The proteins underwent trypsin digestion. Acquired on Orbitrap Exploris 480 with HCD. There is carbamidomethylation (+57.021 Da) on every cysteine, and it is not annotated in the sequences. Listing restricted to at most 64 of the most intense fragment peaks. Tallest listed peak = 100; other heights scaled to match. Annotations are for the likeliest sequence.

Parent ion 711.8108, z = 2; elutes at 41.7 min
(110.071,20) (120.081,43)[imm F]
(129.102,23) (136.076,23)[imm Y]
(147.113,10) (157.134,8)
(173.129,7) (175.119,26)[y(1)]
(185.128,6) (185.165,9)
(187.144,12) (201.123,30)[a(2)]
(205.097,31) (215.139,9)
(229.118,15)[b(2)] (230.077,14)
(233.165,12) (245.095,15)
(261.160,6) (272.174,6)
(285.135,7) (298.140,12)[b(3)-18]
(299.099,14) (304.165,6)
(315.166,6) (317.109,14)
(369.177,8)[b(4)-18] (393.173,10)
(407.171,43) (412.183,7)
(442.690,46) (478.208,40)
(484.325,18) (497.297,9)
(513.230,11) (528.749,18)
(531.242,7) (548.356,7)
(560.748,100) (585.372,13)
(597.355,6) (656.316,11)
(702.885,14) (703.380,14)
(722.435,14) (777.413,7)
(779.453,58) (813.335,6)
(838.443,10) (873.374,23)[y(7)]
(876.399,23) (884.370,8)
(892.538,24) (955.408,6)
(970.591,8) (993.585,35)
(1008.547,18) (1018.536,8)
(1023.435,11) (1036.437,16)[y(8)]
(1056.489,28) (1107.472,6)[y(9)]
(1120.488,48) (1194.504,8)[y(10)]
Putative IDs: {"DLSAYGFDDYTR": "90%"}
Monoisotopic mass: 1421.6099 Da | Explained intensity: 19% | Cleavages seen: 5 of 11 | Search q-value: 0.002